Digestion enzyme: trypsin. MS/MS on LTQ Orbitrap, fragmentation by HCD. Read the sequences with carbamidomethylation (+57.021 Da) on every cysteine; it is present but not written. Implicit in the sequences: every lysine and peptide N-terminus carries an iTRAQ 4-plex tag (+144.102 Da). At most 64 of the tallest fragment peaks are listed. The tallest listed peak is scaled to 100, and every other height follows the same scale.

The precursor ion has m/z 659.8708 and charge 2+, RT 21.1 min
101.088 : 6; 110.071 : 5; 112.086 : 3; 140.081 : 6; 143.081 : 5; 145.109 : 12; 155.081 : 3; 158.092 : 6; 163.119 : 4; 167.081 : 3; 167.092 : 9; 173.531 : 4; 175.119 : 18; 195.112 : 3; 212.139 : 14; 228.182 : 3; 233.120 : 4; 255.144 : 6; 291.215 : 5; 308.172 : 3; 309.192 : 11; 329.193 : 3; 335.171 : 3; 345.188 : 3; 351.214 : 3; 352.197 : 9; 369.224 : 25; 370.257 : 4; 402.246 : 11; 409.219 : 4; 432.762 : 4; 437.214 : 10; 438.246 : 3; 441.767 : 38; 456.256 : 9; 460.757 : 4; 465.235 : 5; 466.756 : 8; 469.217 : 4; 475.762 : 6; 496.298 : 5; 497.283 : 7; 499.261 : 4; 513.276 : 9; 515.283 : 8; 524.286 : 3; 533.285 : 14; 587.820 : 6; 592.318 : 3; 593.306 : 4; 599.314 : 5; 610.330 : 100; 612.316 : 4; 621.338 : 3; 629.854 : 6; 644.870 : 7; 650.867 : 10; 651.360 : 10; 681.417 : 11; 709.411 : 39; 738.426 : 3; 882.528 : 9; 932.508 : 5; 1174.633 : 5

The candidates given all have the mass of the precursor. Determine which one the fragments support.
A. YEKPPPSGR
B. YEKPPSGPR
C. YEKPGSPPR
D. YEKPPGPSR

Final answer: C, YEKPGSPPR.

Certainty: confident
Ion assignments:
m/z 112.09: imm R-NH3
m/z 145.11: cleaved tag
m/z 155.08: PG internal
m/z 158.09: y1-NH3+
m/z 175.12: y1+
m/z 195.11: PP internal
m/z 255.14: y2-NH3+
m/z 308.17: b1+
m/z 351.21: y3-H2O+
m/z 352.20: y3-NH3+
m/z 369.22: y3+
m/z 370.26: KP internal
m/z 402.25: EK internal
m/z 409.22: a2+
m/z 432.76: y7-H2O++
m/z 437.21: b2+
m/z 438.25: y4-H2O+
m/z 441.77: y7++
m/z 456.26: y4+
m/z 466.76: b6-H2O++
m/z 475.76: b6++
m/z 497.28: y8-H2O++
m/z 513.28: y5+
m/z 515.28: b7-H2O++
m/z 524.29: b7++
m/z 592.32: y6-H2O+
m/z 593.31: y6-NH3+
m/z 610.33: y6+
m/z 650.87: prec-H2O++
m/z 651.36: prec-NH3++
m/z 681.42: a3+
m/z 709.41: b3+
m/z 882.53: y7+
m/z 932.51: b6-H2O+